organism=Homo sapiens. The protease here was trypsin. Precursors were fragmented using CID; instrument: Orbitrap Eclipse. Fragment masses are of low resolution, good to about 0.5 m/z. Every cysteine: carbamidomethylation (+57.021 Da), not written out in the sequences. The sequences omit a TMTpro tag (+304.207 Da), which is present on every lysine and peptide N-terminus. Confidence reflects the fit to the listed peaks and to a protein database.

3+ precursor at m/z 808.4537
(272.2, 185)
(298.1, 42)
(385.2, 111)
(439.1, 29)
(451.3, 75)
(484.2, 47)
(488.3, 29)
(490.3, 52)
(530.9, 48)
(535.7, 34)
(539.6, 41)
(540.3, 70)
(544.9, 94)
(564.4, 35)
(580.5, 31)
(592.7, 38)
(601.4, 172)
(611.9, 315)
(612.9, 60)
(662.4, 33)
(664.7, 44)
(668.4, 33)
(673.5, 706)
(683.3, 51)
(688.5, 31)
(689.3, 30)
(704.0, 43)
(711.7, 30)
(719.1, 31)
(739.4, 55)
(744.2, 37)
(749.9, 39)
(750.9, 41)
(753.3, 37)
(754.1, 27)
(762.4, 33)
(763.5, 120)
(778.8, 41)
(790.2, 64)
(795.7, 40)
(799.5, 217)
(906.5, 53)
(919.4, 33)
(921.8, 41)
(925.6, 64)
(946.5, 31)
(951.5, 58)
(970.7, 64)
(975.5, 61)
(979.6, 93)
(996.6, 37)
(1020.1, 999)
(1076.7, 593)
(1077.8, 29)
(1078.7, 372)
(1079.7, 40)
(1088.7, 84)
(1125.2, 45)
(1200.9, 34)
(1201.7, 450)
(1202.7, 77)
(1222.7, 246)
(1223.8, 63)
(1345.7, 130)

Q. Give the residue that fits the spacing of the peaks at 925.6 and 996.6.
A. The gap amounts to 71.0; the matching residue is alanine (A) at residue mass 71.0.

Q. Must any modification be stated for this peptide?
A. Nope.

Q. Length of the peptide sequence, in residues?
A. Number of residues: 19.

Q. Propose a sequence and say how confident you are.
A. QTQTPDLLPEALEAQVLPR
Estimated confidence: 99%

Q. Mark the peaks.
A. 272.2 [y2+]; 385.2 [y3+]; 544.9 [b7++]; 601.4 [b8++]; 611.9 [y11++]; 662.4 [b3+]; 668.4 [y12++]; 763.5 [b4+]; 906.5 [b14++]; 925.6 [y8+]; 970.7 [b15++]; 975.5 [b6+]; 979.6 [y9-NH3+]; 996.6 [y9+]; 1020.1 [b16++]; 1076.7 [b17++]; 1088.7 [b7+]; 1125.2 [b18++]; 1201.7 [b8+]; 1202.7 [b8+ 13C]; 1222.7 [y11+]; 1223.8 [y11+ 13C]

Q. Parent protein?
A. Cip1-interacting zinc finger protein (CIZ1, Q9ULV3), residues 292 to 310.

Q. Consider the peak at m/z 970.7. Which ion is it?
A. The ion b15++ gives the peak at m/z 970.7; it corresponds to the first 15 residues (QTQTPDLLPEALEAQ), charge 2+.